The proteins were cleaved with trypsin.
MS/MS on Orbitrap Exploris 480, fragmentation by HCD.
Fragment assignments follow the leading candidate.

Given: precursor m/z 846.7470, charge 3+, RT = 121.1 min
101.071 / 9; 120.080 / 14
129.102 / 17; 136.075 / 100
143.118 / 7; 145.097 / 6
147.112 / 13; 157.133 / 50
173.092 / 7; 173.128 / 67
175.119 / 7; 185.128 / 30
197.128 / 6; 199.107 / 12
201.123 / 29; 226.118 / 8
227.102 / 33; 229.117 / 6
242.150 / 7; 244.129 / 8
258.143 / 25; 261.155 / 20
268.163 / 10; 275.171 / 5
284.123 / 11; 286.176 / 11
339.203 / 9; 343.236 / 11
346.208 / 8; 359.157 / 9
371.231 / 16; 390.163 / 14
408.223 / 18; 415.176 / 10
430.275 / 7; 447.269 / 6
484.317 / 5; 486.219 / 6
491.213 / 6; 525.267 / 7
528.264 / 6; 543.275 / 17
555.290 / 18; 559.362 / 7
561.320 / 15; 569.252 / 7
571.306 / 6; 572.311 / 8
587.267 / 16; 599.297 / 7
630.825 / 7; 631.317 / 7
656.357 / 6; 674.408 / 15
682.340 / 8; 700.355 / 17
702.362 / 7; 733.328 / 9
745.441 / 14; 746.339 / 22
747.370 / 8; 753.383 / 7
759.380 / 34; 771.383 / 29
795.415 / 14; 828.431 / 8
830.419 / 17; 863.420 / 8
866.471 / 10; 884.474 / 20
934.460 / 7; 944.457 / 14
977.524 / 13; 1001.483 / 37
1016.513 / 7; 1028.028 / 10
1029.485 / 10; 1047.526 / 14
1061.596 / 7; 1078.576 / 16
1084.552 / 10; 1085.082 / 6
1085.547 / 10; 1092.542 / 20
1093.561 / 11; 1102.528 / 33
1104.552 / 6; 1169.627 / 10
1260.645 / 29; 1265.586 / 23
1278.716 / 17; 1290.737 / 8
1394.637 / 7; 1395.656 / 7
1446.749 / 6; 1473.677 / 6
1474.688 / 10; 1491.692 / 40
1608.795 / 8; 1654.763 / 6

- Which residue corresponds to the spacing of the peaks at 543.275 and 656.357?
  The distance between the peaks is 113.082, which fits the residue mass of leucine or isoleucine (L/I), 113.084.

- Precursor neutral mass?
  Using (m/z − 1.00728) × 3, the mass is 2537.219 Da.

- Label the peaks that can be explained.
  - 136.08: Y immonium
- 157.13: a2
- 1491.69: y13
- 1001.48: y9
- 759.38: y6
- 227.10: internal PE
- 1102.53: y10
- 185.13: b2
- 771.38: b8
- 1265.59: y11
- 746.34: y13++
- 261.16: y2
- 884.47: b9
- 408.22: y3
- 555.29: y4
- 830.42: y7
- 543.28: b6
- 129.10: y1-H2O
- 1047.53: b10
- 390.16: internal YPE
- 944.46: y8
- 120.08: F immonium
- 147.11: y1
- 199.11: internal PE-CO
- 286.18: b3
- 268.16: b3-H2O
- 1474.69: y13-H2O M+1
- 866.47: b9-H2O
- 339.20: b4-H2O
- 359.16: internal TAGE
- 244.13: y2-NH3
- 702.36: y5
- 525.27: b6-H2O
- 173.09: internal TA
- 1394.64: y12
- 753.38: b8-H2O
- 1473.68: y13-H2O
- 1654.76: y14
- 656.36: b7
- 229.12: internal ID
- 491.21: internal PEYT
- 145.10: internal TA-CO

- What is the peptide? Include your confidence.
  AITAGEIDIYPEYTGNAGFFFNK - 99%
Likely interfering peptide: TVGIIPVHLYGQPADMTAIMAIAR/3 at m/z 846.79, with y1 175.12, b2 201.12, b3 258.14, y4 430.28, y5 561.32, y7 745.44, y9 977.52, y12 1260.65, b12 1278.72